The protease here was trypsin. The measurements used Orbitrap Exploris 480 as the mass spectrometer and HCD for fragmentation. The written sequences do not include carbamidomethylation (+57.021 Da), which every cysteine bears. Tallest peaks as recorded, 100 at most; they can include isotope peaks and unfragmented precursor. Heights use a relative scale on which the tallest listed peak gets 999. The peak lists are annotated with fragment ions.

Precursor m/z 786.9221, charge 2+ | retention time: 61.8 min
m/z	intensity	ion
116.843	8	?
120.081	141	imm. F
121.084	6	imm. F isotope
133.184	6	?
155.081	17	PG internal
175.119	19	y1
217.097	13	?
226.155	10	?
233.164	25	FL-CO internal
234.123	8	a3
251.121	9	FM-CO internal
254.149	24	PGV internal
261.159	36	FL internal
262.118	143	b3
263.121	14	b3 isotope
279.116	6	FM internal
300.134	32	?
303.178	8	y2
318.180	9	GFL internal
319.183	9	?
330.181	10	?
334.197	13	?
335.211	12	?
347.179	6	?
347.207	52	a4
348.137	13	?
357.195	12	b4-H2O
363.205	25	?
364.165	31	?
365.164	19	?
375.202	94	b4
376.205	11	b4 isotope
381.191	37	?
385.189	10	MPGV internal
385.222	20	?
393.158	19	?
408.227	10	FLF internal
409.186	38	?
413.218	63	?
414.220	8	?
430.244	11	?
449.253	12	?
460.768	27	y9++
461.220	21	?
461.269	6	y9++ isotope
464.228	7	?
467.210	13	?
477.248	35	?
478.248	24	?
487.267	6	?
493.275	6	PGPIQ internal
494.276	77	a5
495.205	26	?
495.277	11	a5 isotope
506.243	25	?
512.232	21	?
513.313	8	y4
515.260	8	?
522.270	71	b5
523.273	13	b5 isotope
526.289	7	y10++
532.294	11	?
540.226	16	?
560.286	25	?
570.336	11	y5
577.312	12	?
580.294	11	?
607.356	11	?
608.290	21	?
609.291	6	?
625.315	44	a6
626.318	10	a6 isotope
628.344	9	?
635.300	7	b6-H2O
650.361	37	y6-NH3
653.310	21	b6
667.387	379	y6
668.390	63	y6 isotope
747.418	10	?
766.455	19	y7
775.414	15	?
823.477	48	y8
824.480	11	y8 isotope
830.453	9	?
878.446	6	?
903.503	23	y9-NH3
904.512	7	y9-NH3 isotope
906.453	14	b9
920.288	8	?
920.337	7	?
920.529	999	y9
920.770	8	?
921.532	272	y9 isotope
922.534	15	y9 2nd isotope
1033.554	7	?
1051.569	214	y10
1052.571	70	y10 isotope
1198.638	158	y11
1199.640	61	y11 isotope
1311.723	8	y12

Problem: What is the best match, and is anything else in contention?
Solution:
- GGFLFMPGVPGPIQR: near certain, 99%

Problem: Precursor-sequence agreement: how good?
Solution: A theoretical m/z of 786.9214 puts the error at +0.9 ppm.

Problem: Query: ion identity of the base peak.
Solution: m/z 920.529 is identified as y9, representing the last 9 residues (PGVPGPIQR), charge 1+.

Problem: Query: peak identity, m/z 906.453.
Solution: m/z 906.453, ion b9, the first 9 residues (GGFLFMPGV), charge 1+.